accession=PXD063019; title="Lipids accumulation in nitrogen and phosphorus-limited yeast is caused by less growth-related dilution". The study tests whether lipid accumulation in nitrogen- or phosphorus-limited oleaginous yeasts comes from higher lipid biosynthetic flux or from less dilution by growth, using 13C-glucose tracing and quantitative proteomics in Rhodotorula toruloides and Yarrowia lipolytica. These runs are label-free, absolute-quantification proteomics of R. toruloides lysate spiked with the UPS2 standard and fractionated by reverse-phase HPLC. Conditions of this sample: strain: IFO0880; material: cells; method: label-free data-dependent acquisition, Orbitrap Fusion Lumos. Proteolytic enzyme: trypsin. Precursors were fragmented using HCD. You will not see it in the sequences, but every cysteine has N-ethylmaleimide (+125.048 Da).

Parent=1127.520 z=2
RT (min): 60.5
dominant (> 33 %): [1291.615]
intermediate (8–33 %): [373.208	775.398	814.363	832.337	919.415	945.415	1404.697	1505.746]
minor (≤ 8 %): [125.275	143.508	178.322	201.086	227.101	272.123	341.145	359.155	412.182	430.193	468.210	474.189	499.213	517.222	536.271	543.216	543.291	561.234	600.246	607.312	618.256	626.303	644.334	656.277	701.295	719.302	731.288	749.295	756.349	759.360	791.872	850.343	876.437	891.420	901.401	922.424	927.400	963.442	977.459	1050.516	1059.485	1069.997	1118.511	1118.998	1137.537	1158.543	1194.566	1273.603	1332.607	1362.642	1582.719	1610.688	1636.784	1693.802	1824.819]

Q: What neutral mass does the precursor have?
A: 2253.025 Da [(m/z − 1.00728) × 2].

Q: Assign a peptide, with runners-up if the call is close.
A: SAAEAMGMTLPGSSSTPAAYPEK, near certain

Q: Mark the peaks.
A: 373.208 (y3); 536.271 (y4); 607.312 (y5); 775.398 (y7); 876.437 (y8); 1050.516 (y10); 1137.537 (y11); 1194.566 (y12); 1291.615 (y13); 1404.697 (y14); 1505.746 (y15); 1636.784 (y16); 1693.802 (y17); 359.155 (b4); 430.193 (b5); 561.234 (b6); 618.256 (b7); 749.295 (b8); 850.343 (b9); 1273.603 (y13-H2O); 341.145 (b4-H2O); 412.182 (b5-H2O); 543.216 (b6-H2O); 600.246 (b7-H2O); 731.288 (b8-H2O); 832.337 (b9-H2O); 945.415 (b10-H2O); 1118.511 (prec-H2O²⁺); 1118.998 (prec-NH3²⁺); 201.086 (internal AE); 227.101 (internal PE); 272.123 (internal AAE); 517.222 (internal PGSSST)